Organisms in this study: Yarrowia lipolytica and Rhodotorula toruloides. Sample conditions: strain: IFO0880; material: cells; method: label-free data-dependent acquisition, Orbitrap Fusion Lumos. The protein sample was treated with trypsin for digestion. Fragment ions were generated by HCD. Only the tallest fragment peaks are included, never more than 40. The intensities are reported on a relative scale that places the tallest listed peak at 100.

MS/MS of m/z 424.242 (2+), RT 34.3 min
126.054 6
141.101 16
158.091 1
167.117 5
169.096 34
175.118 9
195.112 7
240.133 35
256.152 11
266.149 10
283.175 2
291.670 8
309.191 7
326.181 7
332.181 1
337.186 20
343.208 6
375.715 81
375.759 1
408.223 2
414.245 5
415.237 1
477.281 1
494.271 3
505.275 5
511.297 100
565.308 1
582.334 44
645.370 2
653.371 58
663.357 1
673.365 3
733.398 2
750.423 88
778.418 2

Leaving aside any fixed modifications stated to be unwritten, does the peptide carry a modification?
No modification to report.

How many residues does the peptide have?
Residues: 9.

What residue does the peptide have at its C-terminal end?
Arginine, R.

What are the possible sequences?
PPAAPAPAR
Certainty: high, 99%
Other contenders: nothing close

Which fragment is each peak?
- 511.30: y5
- 750.42: y8
- 375.72: y8 2+
- 653.37: y7
- 582.33: y6
- 240.13: internal-PAA
- 169.10: internal-PA
- 337.19: b4
- 141.10: internal-PA-CO
- 256.15: y5 2+
- 266.15: b3
- 175.12: y1
- 291.67: y6 2+
- 326.18: y3-NH3
- 195.11: b2
- 309.19: a4
- 343.21: y3
- 505.28: b6
- 414.25: y4
- 167.12: a2
- 494.27: y5-NH3
- 673.37: b8
- 408.22: internal-PAAPA
- 733.40: y8-NH3
- 645.37: a8
- 158.09: y1-NH3
- 477.28: a6
- 565.31: y6-NH3
- 415.24: p-H2O 2+

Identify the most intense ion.
The identity of the m/z 511.297 peak is y5: the last 5 residues (PAPAR), charge 1+.

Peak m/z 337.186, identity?
m/z 337.186 = b4; the first 4 residues (PPAA), charge 1+.

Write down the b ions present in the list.
b2, b3, b4, b6 and b8.